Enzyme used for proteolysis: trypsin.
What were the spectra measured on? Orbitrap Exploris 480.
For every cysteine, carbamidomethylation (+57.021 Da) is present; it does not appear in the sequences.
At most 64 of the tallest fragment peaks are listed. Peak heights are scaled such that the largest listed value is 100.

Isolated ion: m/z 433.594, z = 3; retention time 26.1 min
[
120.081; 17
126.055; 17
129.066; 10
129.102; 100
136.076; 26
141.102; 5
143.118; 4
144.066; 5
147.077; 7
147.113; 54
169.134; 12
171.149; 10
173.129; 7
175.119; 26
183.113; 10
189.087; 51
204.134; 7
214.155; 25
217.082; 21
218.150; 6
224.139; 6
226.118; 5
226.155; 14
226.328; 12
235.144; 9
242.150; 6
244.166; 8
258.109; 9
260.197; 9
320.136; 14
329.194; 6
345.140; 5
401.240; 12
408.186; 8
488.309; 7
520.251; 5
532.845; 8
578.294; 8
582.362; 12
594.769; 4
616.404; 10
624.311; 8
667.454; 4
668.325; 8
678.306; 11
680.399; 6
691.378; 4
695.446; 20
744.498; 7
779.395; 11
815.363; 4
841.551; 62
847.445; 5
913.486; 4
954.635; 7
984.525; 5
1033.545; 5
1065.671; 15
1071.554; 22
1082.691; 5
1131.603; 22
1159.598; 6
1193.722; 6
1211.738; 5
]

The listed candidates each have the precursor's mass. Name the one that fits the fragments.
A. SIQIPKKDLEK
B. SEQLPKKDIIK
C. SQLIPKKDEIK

Selected: B, SEQLPKKDIIK. Matching the b and y ions to the spectrum gives 2 for A, 11 for B and 3 for C.

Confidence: 99%
Fragment annotation: 147.11 is y1; 260.20 is y2; 488.31 is y4; 616.40 is y5; 744.50 is y6; 841.55 is y7; 954.64 is y8; 1082.69 is y9; 1211.74 is y10; 217.08 is b2; 345.14 is b3; 129.10 is y1-H2O; 1065.67 is y9-NH3; 532.85 is y9-H2O²⁺; 1193.72 is y10-H2O; 189.09 is a2; 582.36 is int PKKDI; 695.45 is int PKKDII